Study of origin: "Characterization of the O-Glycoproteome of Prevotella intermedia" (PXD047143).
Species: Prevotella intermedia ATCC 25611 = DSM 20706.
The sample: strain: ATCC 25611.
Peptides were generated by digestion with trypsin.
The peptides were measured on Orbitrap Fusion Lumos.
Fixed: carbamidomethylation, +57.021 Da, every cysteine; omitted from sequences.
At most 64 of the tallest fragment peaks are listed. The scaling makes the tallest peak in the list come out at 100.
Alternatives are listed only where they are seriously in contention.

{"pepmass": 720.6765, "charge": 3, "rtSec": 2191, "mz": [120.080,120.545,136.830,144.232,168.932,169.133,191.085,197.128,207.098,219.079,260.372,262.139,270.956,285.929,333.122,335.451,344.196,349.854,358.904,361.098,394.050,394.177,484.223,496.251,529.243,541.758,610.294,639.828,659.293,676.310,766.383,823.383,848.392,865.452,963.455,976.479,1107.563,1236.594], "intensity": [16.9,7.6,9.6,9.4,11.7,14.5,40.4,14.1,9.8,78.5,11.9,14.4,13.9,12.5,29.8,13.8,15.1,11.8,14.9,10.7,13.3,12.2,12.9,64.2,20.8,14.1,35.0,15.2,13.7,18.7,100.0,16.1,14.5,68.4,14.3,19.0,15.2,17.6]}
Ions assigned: 262.139 (y2 +DK); 496.251 (y4 +PH); 610.294 (y5 +N); 766.383 (y7 +GV); 865.452 (y8 +V); 1236.594 (y11 +ENQ); 219.079 (b2 +M[Oxidation]A); 333.122 (b3 +N); 529.243 (b5 +PV); 676.310 (b6 +F); 823.383 (b7 +F); 976.479 (y9-NH3); 191.085 (a2); 169.133 (int(PV-CO)); 197.128 (int(PV)); 344.196 (int(PVF)); 120.080 (immonium F)
Putative IDs: {"M[Oxidation]ANPVFFTENQVGVNPHDK": "confident"}
PTMs: oxidation on M1
Molecular formula: C95H142N26O30S
Theoretical neutral mass: 2159.0106 Da
Precursor mass error: -1.3 ppm
Explained intensity: 69%
Measured neutral mass: 2159.008 Da
Order not shown by the fragments: M1-A2, P4-V5, E9-Q11, G13-V14, P16-H17, D18-K19